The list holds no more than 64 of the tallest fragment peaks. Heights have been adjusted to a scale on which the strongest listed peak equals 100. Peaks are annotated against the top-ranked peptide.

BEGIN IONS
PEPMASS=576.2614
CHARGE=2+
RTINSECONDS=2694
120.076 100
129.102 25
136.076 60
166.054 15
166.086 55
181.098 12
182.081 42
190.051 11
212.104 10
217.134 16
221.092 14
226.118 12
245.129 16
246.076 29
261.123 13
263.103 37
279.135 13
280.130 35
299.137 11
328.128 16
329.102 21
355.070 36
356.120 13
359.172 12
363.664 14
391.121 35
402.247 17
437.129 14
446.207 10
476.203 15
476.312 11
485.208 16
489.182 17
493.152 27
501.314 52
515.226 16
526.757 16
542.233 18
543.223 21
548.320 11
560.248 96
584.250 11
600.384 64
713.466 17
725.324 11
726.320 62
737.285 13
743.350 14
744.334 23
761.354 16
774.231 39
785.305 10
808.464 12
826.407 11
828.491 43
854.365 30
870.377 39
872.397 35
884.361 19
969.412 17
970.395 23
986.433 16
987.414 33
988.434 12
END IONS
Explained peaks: y1 166.086 | y2 280.130 | b2 245.129 | b3 359.172 | b4 446.207 | b6 560.248 | b8 744.334 | b9 872.397 | b10 986.433 | y2-NH3 263.103 | y10-NH3 987.414 | b6-H2O 542.233 | b6-NH3 543.223 | b8-H2O 726.320 | b10-NH3 969.412 | a2 217.134 | int. GGP 212.104 | int. PNS 299.137
Candidates, best first:
  FPNSGGPSQNF (firm, 98%)
Mods: none
Formula: C51H70N14O17
Theoretical neutral mass: 1150.5043 Da
Precursor mass error: +3.4 ppm
Share of listed intensity explained: 33%
Bonds covered: 7 of 10
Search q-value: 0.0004
Protein match: Zinc finger protein 292 (ZNF292, O60281)
Protein positions: 1589-1599
Organism: Homo sapiens
Measured neutral mass: 1150.508 Da
Order not fixed by the main ion series: F1-P2, P7-S8

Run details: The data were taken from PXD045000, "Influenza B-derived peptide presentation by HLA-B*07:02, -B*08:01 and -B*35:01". Organism of origin: Homo sapiens. Sample details: strain: C1R.B*35:01; material: B-lymphoblastoid cells; genotype: transfected with HLA-B*35:01; treatment: uninfected; extract: HLA class I peptides immunopurified with W6/32 antibody; fraction: pool 4. The analysis was done without digesting the sample with a protease. The mass spectrometer was Q Exactive.